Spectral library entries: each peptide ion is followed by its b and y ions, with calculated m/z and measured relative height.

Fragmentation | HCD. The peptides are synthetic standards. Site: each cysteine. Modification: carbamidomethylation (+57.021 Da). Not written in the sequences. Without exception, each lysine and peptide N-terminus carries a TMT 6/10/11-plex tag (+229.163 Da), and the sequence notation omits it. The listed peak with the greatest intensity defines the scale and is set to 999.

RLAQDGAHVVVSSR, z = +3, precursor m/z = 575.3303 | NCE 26
175.119 140 y1
193.639 10 b1++
262.151 20 y2
349.183 70 y3
349.729 40 b4++
386.271 20 b1
392.227 270 y7++
407.243 819 b5++
427.746 20 y8++
435.753 90 b6++
448.251 190 y4
456.257 190 y9++
471.272 150 b7++
513.770 20 y10++
539.801 999 b8++
547.320 629 y5

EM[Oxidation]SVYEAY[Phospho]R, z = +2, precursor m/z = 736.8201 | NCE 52
175.119 999 y1
359.213 609 b1
418.149 140 y2
489.186 350 y3
506.248 70 b2
593.280 90 b3
618.228 30 y4
692.349 30 b4
781.292 60 y5
855.412 10 b5
880.360 100 y6
967.392 30 y7

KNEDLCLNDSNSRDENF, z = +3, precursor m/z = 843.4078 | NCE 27
166.086 30 y1
280.129 30 y2
294.218 30 b1++
351.239 30 b2++
415.760 120 b3++
473.274 999 b4++
529.816 180 b5++
587.428 10 b1
609.831 370 b6++
666.373 250 b7++
680.300 20 y5
723.395 190 b8++
767.332 30 y6
780.908 509 b9++
824.424 60 b10++
881.446 40 b11++
924.962 20 b12++
945.541 30 b4
968.407 180 y8
1058.625 20 b5
1083.434 50 y9
1125.047 20 b15++
1182.068 20 b16++
1197.477 90 y10
1218.655 10 b6
1310.561 30 y11
1470.591 20 y12
1583.675 30 y13

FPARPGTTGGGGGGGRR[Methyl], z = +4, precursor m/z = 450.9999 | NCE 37
189.135 589 y1
201.632 50 y3++
230.143 30 y4++
287.164 80 y6++
344.186 70 y8++
351.218 360 b4++
367.523 80 y13+++
372.697 310 y9++
377.239 649 b1
423.220 220 y10++
473.744 210 y11++
475.587 809 y16+++
478.779 100 b7++
502.255 400 y12++
516.300 40 y5
545.328 310 b3
550.781 999 y13++
557.814 150 b9++
586.325 180 b10++
614.835 200 b11++
643.346 150 b12++
687.365 60 y8
700.368 50 b14++
712.877 410 y16++
744.386 60 y9

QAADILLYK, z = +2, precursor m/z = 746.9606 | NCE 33
358.229 569 b1
376.276 539 y1
429.266 340 b2
500.303 240 b3
539.339 529 y2
615.330 999 b4
652.423 370 y3
728.414 450 b5
765.507 320 y4
841.498 450 b6
878.591 420 y5
954.582 310 b7
993.618 170 y6
1064.655 160 y7
1117.646 130 b8
1135.692 290 y8

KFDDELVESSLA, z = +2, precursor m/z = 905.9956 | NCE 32
203.139 110 y2
290.171 20 y3
377.203 10 y4
506.246 10 y5
587.428 80 b1
603.842 999 b6++
653.376 769 b7++
717.898 729 b8++
718.398 709 y7
734.497 20 b2
761.414 320 b9++
804.930 120 b10++
849.523 60 b3
861.472 30 b11++
964.550 90 b4
1093.593 90 b5
1206.677 110 b6
1305.745 60 b7
1434.788 30 b8

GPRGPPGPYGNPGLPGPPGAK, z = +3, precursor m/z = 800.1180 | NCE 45
287.192 120 b1
301.197 370 y4++
347.714 30 b5++
349.724 280 y5++
376.276 579 y1
424.751 60 b7++
447.313 160 y2
483.303 20 y8++
504.334 430 y3
540.346 110 b3
554.809 110 b9++
583.319 200 b10++
597.367 50 b4
601.387 999 y4
640.341 500 b11++
688.867 60 b12++
694.420 20 b5
698.440 410 y5
717.378 110 b13++
755.461 250 y6
848.494 100 b7
852.514 240 y7
1108.610 30 b9
1165.632 70 b10
1279.674 200 b11
1433.749 40 b13

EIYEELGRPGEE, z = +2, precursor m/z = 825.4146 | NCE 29
359.213 714 b1
431.177 714 y4
472.297 428 b2
610.330 999 b8++
635.360 143 b3
644.300 285 y6
751.888 571 b11++
757.384 428 y7
764.403 428 b4
886.427 285 y8
893.445 571 b5
1015.469 143 y9
1178.532 285 y10
1291.616 285 y11

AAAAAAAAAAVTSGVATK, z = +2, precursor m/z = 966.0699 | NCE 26
301.207 260 b1
372.244 320 b2
376.276 539 y1
443.282 470 b3
477.323 500 y2
514.319 669 b4
548.361 729 y3
585.356 859 b5
647.429 160 y4
656.393 959 b6
704.450 589 y5
727.430 999 b7
791.482 460 y6
798.467 969 b8
869.504 829 b9
892.530 889 y7
940.541 699 b10
991.599 599 y8
1039.610 589 b11
1062.636 609 y9
1133.673 509 y10
1140.657 190 b12
1204.710 390 y11
1227.689 70 b13
1275.747 330 y12
1346.784 230 y13
1383.779 130 b15
1417.821 150 y14
1454.816 70 b16
1488.858 90 y15
1555.864 50 b17
1559.895 70 y16

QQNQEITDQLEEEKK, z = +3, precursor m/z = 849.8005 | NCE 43
358.229 999 b1
367.270 110 y2++
376.276 559 y1
431.792 80 y3++
486.287 529 b2
496.313 70 y4++
560.834 70 y5++
600.330 410 b3
681.406 70 y7++
728.389 430 b4
733.534 180 y2
789.443 30 y9++
857.431 689 b5
862.576 80 y3
970.516 130 b6
991.619 90 y4
1071.563 50 b7
1120.661 80 y5
1186.590 160 b8
1233.745 50 y6
1314.649 40 b9
1577.879 30 y9

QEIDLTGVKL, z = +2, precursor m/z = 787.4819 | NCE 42
358.229 609 b1
487.271 879 b2
489.360 470 y2
588.428 100 y3
600.355 230 b3
645.450 310 y4
715.382 999 b4
721.935 50 b9++
746.497 250 y5
828.466 220 b5
859.581 200 y6
929.514 130 b6
974.608 120 y7
986.536 210 b7
1085.604 100 b8
1087.692 50 y8
1216.735 60 y9

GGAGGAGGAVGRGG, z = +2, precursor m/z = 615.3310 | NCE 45
133.061 70 y2
287.192 240 b1
289.162 110 y3
344.213 240 b2
346.183 180 y4
415.250 160 b3
445.252 70 y5
472.272 160 b4
516.289 60 y6
529.293 599 b5
549.304 80 b12++
573.310 100 y7
600.330 290 b6
630.332 110 y8
657.352 240 b7
701.369 110 y9
714.373 999 b8
758.390 200 y10
785.410 809 b9
815.412 200 y11
884.479 80 b10
886.449 90 y12
941.500 70 b11
943.470 140 y13

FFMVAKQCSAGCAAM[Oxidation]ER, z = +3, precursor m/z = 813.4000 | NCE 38
175.119 859 y1
304.162 250 y2
377.239 999 b1
524.307 669 b2
591.859 609 b6++
593.271 50 y5
655.348 759 b3
655.888 579 b7++
735.904 260 b8++
754.416 589 b4
779.420 290 b9++
807.373 50 y12++
814.938 320 b10++
825.453 320 b5
843.449 290 b11++
923.464 450 b12++
958.983 290 b13++
994.501 190 b14++
1031.481 120 y16++
1068.019 50 b15++

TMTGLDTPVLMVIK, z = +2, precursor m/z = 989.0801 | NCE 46
331.218 869 b1
376.276 649 y1
462.258 519 b2
489.360 360 y2
563.306 390 b3
588.428 150 y3
620.328 609 b4
719.469 100 y4
733.412 270 b5
832.553 50 y5
848.439 999 b6
949.486 310 b7
1046.539 50 b8
1145.607 90 b9
1258.691 30 b10